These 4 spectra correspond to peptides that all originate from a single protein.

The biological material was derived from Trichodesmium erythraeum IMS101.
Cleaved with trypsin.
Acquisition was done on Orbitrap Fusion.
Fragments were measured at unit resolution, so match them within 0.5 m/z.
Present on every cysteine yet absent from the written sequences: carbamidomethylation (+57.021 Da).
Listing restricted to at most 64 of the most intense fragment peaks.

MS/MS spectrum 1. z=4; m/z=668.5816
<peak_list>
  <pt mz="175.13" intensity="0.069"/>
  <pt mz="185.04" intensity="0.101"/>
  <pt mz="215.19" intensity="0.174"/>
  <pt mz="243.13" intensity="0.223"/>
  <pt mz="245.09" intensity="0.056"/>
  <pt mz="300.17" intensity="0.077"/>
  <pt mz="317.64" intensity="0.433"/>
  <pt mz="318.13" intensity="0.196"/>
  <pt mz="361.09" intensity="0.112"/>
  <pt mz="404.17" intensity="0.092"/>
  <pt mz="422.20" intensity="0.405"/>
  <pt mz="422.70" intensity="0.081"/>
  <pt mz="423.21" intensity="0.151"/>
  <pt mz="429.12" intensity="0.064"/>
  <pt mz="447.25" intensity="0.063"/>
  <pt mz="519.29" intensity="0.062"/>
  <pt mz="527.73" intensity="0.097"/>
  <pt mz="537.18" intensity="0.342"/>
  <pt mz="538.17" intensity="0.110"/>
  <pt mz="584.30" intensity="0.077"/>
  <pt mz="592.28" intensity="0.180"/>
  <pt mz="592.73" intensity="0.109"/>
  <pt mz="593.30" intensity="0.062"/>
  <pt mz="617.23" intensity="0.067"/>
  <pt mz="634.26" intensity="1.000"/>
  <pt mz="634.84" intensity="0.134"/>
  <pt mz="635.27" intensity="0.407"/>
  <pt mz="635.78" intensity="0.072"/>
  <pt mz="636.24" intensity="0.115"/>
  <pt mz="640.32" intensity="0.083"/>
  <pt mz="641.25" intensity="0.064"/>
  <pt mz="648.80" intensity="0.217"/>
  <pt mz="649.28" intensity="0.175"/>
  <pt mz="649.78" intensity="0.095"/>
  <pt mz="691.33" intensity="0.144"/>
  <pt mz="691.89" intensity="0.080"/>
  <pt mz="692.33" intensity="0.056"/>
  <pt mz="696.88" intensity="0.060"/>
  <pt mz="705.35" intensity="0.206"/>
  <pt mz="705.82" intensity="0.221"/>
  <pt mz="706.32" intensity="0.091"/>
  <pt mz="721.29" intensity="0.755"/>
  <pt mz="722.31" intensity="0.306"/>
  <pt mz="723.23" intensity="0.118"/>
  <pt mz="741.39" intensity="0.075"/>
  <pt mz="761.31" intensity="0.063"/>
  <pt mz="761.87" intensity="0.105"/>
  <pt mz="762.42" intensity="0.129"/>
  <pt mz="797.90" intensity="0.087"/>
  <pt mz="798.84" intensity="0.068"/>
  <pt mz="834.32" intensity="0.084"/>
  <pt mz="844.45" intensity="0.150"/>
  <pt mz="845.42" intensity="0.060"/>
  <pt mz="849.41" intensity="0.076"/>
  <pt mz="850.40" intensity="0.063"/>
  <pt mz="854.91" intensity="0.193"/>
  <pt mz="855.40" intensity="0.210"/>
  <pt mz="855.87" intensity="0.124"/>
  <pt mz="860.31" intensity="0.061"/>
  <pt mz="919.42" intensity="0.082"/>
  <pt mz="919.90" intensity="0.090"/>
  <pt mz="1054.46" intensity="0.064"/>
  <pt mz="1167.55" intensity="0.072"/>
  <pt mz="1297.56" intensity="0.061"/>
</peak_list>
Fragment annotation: y1 +R (175.13) | y3 +SC (422.20) | y4 +D (537.18) | y5 +P (634.26) | y5²⁺ (317.64) | y6 +S (721.29) | y6²⁺ (361.09) | y7 +I (834.32) | b2 +IE (243.13) | b4 +FG (447.25) | b10²⁺ (592.28) | b11²⁺ +L (648.80) | b12²⁺ +I (705.82) | b13²⁺ +L (762.42) | b14²⁺ +A (797.90) | b15²⁺ +D (855.40) | b16²⁺ +E (919.90) | y3-H2O (404.17) | y4-H2O (519.29) | y5-NH3 (617.23) | b4-H2O (429.12) | a2 (215.19) | b11-NH3²⁺ or b11-H2O²⁺ (640.32) | y4+i (538.17) | y6+i (722.31)
Putative IDs:
#1 IEFGLDKHENLILADEISPDSCR - 0.99

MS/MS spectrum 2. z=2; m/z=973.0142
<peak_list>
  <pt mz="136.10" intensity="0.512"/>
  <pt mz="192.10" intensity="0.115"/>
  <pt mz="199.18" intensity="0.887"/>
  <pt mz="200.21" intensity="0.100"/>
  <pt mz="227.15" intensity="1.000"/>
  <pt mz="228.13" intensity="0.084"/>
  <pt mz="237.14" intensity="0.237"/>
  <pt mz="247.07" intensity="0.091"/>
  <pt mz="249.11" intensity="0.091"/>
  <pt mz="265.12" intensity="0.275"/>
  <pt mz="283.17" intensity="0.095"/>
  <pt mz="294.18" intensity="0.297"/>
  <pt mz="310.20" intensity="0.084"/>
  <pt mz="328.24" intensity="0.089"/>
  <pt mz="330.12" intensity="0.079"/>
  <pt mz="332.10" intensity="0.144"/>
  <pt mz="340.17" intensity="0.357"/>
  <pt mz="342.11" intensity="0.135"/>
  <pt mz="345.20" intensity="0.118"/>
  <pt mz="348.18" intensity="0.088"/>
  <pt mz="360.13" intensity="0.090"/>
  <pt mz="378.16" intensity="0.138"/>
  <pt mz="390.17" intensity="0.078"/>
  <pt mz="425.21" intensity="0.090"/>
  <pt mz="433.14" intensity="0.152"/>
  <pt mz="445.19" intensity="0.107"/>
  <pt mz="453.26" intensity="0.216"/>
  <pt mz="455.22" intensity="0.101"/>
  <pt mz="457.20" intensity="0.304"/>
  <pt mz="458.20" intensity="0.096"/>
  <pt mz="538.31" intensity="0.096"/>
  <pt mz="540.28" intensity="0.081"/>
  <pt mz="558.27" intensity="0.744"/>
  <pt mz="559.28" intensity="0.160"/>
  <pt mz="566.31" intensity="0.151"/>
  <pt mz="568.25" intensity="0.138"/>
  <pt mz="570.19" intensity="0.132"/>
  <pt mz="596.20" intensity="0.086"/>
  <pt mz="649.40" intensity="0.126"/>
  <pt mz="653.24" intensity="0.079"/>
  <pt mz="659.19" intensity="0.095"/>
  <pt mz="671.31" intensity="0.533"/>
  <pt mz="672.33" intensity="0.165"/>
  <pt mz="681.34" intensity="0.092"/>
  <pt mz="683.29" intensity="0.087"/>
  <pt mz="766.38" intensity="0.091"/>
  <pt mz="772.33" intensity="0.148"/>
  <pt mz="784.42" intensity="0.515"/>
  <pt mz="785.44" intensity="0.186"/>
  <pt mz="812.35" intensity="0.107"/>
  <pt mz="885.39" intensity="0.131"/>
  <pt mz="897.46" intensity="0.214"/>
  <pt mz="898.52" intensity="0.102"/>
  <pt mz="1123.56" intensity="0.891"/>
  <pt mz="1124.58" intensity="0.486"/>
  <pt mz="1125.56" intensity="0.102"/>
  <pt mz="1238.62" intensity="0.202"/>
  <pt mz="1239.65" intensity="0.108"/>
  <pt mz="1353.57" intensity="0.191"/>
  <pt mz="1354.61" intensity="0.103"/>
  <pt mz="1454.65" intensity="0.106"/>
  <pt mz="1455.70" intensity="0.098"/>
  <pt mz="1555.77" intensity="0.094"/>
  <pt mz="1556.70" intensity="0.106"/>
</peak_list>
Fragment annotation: y2 +FK (294.18) | y3 +Y (457.20) | y4 +T (558.27) | y5 +L (671.31) | y6 +L (784.42) | y7 +I (897.46) | y9 +PE (1123.56) | y10 +D (1238.62) | y11 +D (1353.57) | y12 +T (1454.65) | y13 +T (1555.77) | b2 +IL (227.15) | b3 +Y (390.17) | y4-H2O (540.28) | y5-H2O (653.24) | y6-H2O (766.38) | a2 (199.18) | imm. Y (136.10) | y3+i (458.20) | y4+i (559.28) | y5+i (672.33) | y6+i (785.44) | y7+i (898.52) | y9+i (1124.58) | y10+i (1239.65) | y11+i (1354.61) | y12+i (1455.70) | y13+i (1556.70)
Putative IDs:
#1 ILYTTDDPEILLTYFK - 0.99

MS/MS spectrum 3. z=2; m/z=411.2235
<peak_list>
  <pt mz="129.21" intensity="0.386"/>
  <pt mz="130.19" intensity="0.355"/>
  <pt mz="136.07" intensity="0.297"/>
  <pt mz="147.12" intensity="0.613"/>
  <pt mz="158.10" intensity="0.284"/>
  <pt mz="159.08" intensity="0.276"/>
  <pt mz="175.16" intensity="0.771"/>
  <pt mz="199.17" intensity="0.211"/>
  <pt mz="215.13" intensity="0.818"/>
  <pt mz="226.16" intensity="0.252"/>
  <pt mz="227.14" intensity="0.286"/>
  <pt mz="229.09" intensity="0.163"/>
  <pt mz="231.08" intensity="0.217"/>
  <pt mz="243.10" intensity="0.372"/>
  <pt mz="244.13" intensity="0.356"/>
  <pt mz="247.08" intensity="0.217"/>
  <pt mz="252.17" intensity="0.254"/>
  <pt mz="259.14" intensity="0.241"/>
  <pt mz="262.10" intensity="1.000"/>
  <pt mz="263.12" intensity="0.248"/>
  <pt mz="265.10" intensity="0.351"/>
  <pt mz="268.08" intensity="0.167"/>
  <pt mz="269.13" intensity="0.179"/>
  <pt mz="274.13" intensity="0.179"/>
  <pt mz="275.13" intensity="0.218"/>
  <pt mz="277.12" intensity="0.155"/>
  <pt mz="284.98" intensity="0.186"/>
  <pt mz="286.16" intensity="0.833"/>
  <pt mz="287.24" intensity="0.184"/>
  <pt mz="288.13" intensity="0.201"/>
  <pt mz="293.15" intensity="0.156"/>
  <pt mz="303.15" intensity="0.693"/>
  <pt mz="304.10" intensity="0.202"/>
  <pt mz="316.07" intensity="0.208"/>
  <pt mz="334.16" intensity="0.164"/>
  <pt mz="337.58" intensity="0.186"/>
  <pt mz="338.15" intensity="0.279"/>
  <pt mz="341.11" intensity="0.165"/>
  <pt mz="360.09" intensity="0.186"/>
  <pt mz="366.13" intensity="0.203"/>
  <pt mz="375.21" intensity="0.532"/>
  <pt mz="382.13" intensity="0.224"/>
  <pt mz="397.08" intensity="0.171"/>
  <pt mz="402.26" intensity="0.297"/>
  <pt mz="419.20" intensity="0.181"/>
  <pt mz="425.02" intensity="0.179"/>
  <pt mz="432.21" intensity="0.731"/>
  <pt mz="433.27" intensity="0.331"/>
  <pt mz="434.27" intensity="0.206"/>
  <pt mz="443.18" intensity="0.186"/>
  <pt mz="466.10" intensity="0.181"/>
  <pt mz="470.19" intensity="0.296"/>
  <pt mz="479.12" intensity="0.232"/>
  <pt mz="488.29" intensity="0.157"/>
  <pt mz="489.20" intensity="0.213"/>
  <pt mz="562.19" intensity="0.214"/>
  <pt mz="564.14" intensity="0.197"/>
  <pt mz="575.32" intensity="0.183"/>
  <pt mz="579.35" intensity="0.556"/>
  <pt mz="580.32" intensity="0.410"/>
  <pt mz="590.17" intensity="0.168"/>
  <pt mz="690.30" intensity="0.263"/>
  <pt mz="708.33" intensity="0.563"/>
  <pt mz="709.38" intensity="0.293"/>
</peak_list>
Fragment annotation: y1 +K (147.12) | y2 +D (262.10) | y3 +L (375.21) | y4 +G (432.21) | y5 +F (579.35) | y6 +E (708.33) | b2 +IE (243.10) | y6-H2O (690.30) | a2 (215.13) | precursor-H2O²⁺ (402.26) | y6+i (709.38)
Putative IDs:
#1 IEFGLDK - 0.99

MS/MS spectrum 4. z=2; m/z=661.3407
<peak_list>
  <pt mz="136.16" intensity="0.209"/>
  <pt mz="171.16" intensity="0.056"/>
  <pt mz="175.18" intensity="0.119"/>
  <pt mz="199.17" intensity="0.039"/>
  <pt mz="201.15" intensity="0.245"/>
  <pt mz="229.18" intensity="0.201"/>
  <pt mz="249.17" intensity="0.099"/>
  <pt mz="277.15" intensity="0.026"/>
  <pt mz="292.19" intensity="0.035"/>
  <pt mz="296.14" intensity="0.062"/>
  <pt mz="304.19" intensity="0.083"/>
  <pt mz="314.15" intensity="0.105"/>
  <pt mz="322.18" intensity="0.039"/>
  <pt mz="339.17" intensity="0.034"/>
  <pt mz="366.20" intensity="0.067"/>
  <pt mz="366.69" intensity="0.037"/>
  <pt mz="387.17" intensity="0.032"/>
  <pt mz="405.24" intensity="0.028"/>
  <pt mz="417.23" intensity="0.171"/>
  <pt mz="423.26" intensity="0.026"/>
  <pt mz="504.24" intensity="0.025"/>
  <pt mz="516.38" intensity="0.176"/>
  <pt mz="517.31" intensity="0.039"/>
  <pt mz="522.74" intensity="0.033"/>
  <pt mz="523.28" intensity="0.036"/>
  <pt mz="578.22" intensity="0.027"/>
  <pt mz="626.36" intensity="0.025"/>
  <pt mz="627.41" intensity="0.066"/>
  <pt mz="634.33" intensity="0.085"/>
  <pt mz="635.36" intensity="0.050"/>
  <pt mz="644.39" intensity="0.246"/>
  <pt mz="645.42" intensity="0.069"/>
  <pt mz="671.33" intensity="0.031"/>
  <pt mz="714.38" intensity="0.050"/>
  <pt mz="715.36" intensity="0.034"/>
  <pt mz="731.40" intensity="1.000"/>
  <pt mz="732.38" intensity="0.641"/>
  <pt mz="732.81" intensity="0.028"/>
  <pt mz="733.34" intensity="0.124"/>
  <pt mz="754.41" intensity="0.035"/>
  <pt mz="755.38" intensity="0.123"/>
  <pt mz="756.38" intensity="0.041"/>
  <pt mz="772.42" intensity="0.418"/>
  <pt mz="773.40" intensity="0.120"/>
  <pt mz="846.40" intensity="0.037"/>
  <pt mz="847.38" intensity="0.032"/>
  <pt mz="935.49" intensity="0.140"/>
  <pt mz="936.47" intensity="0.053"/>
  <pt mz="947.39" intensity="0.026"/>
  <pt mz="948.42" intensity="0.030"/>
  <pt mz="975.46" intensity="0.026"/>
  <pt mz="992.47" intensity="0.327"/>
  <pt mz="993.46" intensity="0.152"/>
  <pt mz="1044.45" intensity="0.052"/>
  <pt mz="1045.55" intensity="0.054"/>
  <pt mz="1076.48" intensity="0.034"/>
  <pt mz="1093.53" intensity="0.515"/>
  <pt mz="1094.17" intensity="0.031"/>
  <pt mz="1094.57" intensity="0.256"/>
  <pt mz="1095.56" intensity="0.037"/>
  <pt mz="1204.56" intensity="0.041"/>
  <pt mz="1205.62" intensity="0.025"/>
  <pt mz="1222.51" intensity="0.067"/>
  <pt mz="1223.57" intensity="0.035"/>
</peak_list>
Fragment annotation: y1 +R (175.18) | y2 +E (304.19) | y3 +L (417.23) | y4 +V (516.38) | y5 +Q (644.39) | y6 +Q (772.42) | y7 +Y (935.49) | y8 +G (992.47) | y9 +T (1093.53) | y10 +E (1222.51) | b2 +VE (229.18) | b4 +TG (387.17) | y5-H2O (626.36) | y5-NH3 (627.41) | y6-H2O (754.41) | y6-NH3 (755.38) | y8-NH3 (975.46) | y9-NH3 (1076.48) | y10-H2O (1204.56) | a2 (201.15) | y5-H2O²⁺ or y5-NH3²⁺ (314.15) | imm. Y (136.16) | y4+i (517.31) | y5+i (645.42) | y6-NH3+i (756.38) | y6+i (773.40) | y7+i (936.47) | y8+i (993.46) | y10+i (1223.57)
Putative IDs:
#1 VETGYQQVLER - 0.99

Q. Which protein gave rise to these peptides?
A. Phosphoribosylaminoimidazole-succinocarboxamide synthase (purC, Q10VV0).

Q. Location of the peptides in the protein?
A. ILYTTDDPEILLTYFK (14-29), IEFGLDK (178-184), IEFGLDKHENLILADEISPDSCR (178-200), VETGYQQVLER (226-236).

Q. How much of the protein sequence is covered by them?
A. In residues: 50 of 242, or 21%.